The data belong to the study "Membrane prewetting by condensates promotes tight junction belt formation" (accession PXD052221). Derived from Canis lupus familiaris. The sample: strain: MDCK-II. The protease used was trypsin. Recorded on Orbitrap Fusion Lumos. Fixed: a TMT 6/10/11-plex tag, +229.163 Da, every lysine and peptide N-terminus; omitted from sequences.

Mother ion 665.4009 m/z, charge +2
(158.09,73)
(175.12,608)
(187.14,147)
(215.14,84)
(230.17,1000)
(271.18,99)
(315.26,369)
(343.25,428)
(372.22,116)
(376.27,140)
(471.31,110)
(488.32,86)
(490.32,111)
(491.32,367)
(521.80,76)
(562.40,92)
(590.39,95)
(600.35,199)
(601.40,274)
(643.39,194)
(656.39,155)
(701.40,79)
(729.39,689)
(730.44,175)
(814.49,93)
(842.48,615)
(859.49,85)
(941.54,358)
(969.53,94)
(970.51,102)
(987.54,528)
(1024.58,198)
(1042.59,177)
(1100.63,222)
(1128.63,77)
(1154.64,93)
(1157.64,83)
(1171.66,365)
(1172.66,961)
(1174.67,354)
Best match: IQEELVTLR [almost certain]
Molecular formula: C56[13C]4H105N14[15N]O18 | Monoisotopic mass: 1328.7867 Da | Error: +0.4 ppm | Matched intensity: 68% | Protein: Sad1 and UNC84 domain containing 2 (SUN2, A0A8C0Q9P0) | Location: 406-414 | Taxon: Canis lupus | Measured neutral mass: 1328.787 Da | Residues the ladder does not order: none
Peaks accounted for:
ion	m/z
tag ion	230.17
b4	729.39
b5	842.48
y1	175.12
y8	987.54
b1	343.25
a1	315.26
b6	941.54
y5	601.40
b3	600.35
b7-18	1024.58
b7	1042.59
y6	730.44
prec-18^2	656.39
int(TL-28)	187.14
y3-17	372.22
b2	471.31
y8-17	970.51
y2-17	271.18
y8-18	969.53
a5	814.49
y4	488.32
y7	859.49
int(TL)	215.14
a4	701.40
y1-17	158.09